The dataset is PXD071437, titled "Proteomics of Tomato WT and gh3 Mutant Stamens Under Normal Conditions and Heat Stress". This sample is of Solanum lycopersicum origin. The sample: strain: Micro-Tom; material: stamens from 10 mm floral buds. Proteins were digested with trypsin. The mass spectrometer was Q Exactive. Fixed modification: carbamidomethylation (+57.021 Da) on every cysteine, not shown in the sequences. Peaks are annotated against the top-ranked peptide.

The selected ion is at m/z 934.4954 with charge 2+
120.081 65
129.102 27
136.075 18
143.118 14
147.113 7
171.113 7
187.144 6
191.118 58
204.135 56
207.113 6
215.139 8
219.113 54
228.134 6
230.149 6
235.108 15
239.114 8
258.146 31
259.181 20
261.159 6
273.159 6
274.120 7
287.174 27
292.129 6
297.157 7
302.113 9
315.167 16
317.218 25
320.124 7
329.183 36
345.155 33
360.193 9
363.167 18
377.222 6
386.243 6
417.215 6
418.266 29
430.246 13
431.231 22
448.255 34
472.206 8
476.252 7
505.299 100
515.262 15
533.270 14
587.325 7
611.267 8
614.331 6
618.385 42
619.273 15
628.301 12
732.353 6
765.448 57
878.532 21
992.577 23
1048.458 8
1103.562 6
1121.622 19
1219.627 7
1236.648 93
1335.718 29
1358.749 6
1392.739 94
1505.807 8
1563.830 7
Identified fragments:
147.113  y1
204.135  y2
317.218  y3
418.266  y4
505.299  y5
618.385  y6
765.448  y7
878.532  y8
992.577  y9
1121.622  y10
1236.648  y11
1335.718  y12
1392.739  y13
219.113  b2
363.167  b4
476.252  b5
533.270  b6
129.102  y1-H2O
1219.627  y11-NH3
345.155  b4-H2O
515.262  b6-H2O
614.331  b7-H2O
191.118  a2
448.255  a5
143.118  GL-CO internal
171.113  GL internal
187.144  TL-CO internal
207.113  FS-CO internal
215.139  TL internal
228.134  NL internal
235.108  FS internal
258.146  SGL internal
261.159  LF internal
274.120  FSG-H2O internal
292.129  FSG internal
315.167  SGLG internal
472.206  DENL internal
120.081  imm. F
Putative IDs:
* AFSGLGVDENLFISTLGK | 99%
Chemical formula: C85H134N20O27 | Calculated monoisotopic mass: 1866.9727 Da | Backbone bonds with an ion: 15 of 17 | Measured neutral mass: 1866.976 Da | Residues whose order the peaks leave open: A1-F2, S3-G4